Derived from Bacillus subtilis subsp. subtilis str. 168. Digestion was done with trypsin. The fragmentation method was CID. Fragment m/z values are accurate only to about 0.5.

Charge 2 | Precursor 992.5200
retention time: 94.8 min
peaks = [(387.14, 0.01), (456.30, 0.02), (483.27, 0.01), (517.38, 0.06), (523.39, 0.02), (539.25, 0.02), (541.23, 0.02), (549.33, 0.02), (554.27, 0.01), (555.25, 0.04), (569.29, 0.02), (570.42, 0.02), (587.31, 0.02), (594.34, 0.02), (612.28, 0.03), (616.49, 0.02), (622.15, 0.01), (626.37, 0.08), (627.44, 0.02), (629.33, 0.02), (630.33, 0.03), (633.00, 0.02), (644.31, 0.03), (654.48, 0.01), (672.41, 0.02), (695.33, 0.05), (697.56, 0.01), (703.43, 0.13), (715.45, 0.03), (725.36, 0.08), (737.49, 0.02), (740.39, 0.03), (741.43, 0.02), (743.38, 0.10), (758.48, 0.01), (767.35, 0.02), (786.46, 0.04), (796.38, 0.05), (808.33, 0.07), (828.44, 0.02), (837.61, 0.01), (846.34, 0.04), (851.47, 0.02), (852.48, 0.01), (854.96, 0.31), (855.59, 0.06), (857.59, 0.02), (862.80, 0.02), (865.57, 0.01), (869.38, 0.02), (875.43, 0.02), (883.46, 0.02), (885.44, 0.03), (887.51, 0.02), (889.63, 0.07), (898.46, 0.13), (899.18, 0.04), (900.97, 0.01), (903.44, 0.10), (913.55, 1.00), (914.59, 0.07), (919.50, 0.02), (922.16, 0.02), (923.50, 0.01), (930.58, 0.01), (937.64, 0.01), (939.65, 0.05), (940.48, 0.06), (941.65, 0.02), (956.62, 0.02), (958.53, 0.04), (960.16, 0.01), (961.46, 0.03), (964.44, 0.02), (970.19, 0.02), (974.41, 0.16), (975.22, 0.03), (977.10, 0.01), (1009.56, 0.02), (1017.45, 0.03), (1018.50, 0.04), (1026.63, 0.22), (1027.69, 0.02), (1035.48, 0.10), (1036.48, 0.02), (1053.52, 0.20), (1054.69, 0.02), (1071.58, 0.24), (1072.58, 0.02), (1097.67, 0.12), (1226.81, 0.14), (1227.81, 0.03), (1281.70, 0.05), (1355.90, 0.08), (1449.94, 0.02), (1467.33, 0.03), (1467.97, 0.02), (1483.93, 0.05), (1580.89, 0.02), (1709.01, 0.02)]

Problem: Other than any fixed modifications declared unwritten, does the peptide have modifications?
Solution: No modification to report.

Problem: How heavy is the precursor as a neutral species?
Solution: The neutral mass is 1983.025 Da, from (m/z − 1.00728) × 2.

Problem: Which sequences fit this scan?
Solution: TSSPQQEEALPISVLQEK (confident)

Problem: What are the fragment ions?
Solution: y4 at 517.38, y10(2+) at 549.33, b6-NH3 at 612.28, b6 at 629.33, y6 at 703.43, b7-H2O at 740.39, y15(2+) at 854.96, b8-H2O at 869.38, y16(2+) at 898.46, y8 at 913.55, y8 13C at 914.59, b9-H2O at 940.48, b9-H2O 13C at 941.65, b9 at 958.53, y9 at 1026.63, y9 13C at 1027.69, b10-H2O at 1053.52, b10-H2O 13C at 1054.69, b10 at 1071.58, b10 13C at 1072.58, y10 at 1097.67, y11 at 1226.81, y11 13C at 1227.81, b12 at 1281.70, y12 at 1355.90, y13 at 1483.93, b15 at 1580.89

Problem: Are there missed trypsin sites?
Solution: Missed cleavages: none.